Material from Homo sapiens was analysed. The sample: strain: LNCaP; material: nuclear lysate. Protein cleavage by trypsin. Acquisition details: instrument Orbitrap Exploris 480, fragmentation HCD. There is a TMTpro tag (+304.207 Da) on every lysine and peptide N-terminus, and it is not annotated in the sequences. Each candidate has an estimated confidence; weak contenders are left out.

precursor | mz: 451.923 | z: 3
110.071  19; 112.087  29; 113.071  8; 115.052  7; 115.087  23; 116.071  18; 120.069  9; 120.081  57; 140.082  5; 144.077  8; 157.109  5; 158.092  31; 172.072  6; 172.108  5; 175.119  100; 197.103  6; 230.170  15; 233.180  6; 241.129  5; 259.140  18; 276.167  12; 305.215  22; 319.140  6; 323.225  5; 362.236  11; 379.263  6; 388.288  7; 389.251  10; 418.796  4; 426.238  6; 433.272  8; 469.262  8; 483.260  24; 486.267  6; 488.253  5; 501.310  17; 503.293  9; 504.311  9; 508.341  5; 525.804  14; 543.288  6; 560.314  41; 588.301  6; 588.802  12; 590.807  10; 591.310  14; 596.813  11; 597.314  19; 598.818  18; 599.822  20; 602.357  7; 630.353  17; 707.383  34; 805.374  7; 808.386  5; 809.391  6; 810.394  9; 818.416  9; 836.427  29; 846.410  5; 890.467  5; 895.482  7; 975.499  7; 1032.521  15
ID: GREFGNLTR
Confidence: very strong, 99%
Monoisotopic mass: 1352.7485 Da
Matched intensity: 59%
Bond coverage: 8 of 8
From protein: Cytochrome b-c1 complex subunit 8 (UQCRQ, O14949)
Organism: Homo sapiens
Observed mass: 1352.747 Da
Fragment ions: imm R-NH3 at 112.087; imm F at 120.081; internal GN-CO at 144.077; y1-H2O at 157.109; y1-NH3 at 158.092; internal GN at 172.072; y1 at 175.119; y2-NH3 at 259.140; y2 at 276.167; intact tag at 305.215; internal FGN at 319.140; b1 at 362.236; y3 at 389.251; b5²⁺ at 426.238; b6²⁺ at 483.260; y4-NH3 at 486.267; y8-NH3²⁺ at 488.253; b2-NH3 at 501.310; y4 at 503.293; y5-NH3 at 543.288; y5 at 560.314; b3-NH3 at 630.353; y6 at 707.383; y7-H2O at 818.416; y7 at 836.427; y8-NH3 at 975.499